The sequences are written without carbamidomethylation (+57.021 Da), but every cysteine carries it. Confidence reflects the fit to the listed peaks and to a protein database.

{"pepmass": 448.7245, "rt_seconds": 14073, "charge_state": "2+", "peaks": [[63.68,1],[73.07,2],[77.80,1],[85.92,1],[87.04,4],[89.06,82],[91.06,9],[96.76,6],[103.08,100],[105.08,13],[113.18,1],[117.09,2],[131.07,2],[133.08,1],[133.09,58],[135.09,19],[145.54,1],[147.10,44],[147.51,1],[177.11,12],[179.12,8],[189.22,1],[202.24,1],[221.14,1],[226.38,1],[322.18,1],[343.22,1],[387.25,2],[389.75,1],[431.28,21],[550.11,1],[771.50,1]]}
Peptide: M(ox)GNFRQK
Est. probability: 60%
Measured neutral mass: 895.434 Da
Ion assignments: 431.28 y3

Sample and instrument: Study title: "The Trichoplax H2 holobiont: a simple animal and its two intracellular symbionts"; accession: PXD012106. The sample was obtained from Trichoplax sp. H2. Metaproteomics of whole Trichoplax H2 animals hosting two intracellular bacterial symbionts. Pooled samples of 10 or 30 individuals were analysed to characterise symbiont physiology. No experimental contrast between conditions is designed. Sample conditions: material: whole animals. The protein sample was treated with trypsin for digestion. Run on Q Exactive, fragmented with HCD.